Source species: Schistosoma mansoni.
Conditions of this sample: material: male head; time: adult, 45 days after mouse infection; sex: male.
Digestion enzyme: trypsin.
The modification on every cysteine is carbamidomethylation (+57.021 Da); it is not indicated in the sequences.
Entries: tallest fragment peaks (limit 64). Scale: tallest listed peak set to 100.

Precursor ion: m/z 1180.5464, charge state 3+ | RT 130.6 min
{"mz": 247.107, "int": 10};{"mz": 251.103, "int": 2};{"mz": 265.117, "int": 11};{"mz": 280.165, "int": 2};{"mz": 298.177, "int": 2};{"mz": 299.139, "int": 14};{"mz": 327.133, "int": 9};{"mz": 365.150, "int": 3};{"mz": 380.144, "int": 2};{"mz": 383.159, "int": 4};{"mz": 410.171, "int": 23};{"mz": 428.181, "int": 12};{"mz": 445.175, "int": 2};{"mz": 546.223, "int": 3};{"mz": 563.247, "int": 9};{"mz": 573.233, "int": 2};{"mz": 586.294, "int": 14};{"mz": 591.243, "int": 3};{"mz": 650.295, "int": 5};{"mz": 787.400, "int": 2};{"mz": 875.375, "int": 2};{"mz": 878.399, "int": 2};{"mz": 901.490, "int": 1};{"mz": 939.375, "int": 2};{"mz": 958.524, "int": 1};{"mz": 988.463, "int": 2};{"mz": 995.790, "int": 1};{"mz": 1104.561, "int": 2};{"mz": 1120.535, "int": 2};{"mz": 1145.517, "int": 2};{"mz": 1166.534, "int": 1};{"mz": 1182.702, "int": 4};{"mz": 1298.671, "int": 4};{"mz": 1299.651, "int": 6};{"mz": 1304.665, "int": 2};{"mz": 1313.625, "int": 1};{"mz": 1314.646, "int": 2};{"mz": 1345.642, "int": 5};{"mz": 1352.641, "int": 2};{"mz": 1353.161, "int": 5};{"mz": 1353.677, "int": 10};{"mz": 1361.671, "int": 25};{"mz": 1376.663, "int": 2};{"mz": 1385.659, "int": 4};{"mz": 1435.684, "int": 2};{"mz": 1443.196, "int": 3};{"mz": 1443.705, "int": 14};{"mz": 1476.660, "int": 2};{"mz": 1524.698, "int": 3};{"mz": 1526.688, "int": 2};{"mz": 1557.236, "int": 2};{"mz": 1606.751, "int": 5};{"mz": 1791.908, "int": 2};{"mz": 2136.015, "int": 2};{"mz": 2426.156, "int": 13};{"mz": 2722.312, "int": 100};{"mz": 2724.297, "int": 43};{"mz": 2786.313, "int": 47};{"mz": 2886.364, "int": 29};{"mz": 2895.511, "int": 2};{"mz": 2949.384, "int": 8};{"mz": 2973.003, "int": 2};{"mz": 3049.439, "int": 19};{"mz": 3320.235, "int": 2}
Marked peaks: y5+ (650.295) | y6++ +D (383.159) | y8+ +SS (939.375) | y26+ (2786.313) | y27+ +Y (2949.384) | b2+ +YT (265.117) | b3+ +Y (428.181) | b4+ +Y (591.243) | b11+ (1352.641) | y5-CH4SO+ (586.294) | y9-CH4SO+ (988.463) | y26-CH4SO+ (2722.312) | b2-H2O+ (247.107) | b3-H2O+ (410.171) | b4-H2O+ (573.233) | a4+ (563.247) | int(PSI-H2O) (280.165) | int(PSI) (298.177)
Rank 1: YTYYYPSIVTTRPLSSSGSYSNLSSDM(ox)QAER
Assignment confidence: very likely, 90%
Could also be: n/a
Monoisotopic mass: 3538.6198 Da
Error: -0.7 ppm
Explained intensity: 49%
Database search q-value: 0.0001